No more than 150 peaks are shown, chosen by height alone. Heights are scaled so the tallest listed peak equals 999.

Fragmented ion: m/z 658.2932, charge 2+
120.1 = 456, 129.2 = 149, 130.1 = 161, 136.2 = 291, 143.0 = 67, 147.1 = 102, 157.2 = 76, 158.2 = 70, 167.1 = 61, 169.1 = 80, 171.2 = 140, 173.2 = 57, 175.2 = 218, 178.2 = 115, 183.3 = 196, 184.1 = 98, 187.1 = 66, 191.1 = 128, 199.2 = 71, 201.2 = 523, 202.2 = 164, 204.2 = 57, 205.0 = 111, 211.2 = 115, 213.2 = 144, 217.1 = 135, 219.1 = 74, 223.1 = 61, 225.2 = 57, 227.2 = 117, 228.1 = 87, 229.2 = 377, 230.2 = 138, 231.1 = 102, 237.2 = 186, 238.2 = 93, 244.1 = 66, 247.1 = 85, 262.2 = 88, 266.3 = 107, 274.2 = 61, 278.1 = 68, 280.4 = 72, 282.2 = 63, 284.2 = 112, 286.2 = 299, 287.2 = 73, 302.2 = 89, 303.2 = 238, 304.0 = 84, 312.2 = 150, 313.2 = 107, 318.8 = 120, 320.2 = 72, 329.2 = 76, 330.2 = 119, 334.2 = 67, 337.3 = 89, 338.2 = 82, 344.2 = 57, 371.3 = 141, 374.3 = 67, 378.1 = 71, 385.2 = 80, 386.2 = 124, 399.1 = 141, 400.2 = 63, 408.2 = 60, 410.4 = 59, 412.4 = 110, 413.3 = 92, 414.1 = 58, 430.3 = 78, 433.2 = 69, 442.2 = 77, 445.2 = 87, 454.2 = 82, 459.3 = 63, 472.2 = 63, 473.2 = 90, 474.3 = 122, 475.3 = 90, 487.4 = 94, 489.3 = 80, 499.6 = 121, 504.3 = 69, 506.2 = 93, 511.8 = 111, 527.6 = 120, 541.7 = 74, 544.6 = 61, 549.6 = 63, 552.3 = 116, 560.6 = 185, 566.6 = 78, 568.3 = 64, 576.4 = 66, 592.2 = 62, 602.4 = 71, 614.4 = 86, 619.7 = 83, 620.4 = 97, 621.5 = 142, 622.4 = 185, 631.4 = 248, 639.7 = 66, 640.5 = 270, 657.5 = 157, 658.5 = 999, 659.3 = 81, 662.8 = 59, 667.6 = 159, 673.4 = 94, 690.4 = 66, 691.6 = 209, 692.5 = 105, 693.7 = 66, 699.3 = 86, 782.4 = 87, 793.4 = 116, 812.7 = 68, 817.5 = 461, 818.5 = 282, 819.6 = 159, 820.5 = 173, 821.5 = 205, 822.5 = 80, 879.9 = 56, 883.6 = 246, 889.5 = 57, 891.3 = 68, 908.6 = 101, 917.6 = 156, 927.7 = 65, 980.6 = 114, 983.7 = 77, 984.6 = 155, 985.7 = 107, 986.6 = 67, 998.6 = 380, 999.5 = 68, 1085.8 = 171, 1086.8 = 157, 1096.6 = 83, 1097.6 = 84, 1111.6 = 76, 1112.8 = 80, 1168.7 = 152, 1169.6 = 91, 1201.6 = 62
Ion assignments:
y8 998.6
b6-H2O 631.4
y7 883.6
y1 175.2
y5 667.6
y10 1168.7
y4 552.3
y10 isotope 1169.6
y6 782.4
y9 1111.6
b4 433.2
y8 isotope 999.5
Best candidate: FGLDTDDFTER
Conf.: 0.99
Modifications: none
Elemental formula: C57H82N14O22
Mass error: -0.7 ppm
Cleavages seen: 8 of 10
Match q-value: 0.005
Precursor neutral mass: 1314.572 Da
Residues whose order the peaks leave open: F8-E10

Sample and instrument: Proteins were proteolysed with trypsin. Fragmentation was carried out by HCD. The fragment scans are low resolution (about ±0.5 m/z).